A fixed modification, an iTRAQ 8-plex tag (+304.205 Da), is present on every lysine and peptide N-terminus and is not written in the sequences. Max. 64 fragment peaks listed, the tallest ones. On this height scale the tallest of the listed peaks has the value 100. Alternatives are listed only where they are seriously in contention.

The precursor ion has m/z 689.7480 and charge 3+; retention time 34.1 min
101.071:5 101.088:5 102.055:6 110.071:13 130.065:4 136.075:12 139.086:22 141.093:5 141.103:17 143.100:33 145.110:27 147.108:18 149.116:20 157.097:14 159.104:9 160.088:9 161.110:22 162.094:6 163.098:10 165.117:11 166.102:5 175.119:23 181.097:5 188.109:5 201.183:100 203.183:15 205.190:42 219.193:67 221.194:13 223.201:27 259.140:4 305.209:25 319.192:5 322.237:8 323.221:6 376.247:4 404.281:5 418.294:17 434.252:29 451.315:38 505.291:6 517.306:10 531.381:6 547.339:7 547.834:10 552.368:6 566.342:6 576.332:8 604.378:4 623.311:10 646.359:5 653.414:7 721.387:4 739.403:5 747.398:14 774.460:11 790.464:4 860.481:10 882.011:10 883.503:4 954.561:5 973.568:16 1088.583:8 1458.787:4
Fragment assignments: 175.119 [y1 +R], 517.306 [y4 +LQT], 646.359 [y5 +E], 747.398 [y6 +T], 860.481 [y7 +L], 973.568 [y8 +L], 1088.583 [y9 +D], 434.252 [b1 +E], 547.339 [b2 +L], 547.834 [b4++ +KD], 604.378 [b5++ +L], 259.140 [y2-NH3], 101.071 [immonium Q], 102.055 [immonium E]
Interpretation: ELKDLLTELQTR, probability 99%
Molecular formula: C77[13C]14H159N23[15N]2O28; Theoretical neutral mass: 2066.2197 Da; Explained intensity: 17%; Measured neutral mass: 2066.222 Da

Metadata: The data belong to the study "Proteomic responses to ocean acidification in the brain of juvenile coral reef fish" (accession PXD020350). This one is from Acanthochromis polyacanthus. Sample conditions: material: whole brain; time: juvenile, 5 weeks old; extract: protein, tryptic peptides, SCX fractionated; mixed channels: control and elevated CO2 (short-term, long-term, inter-generational) for sensitive and tolerant parental phenotypes. Proteolytic enzyme: trypsin. Recorded on Q Exactive HF.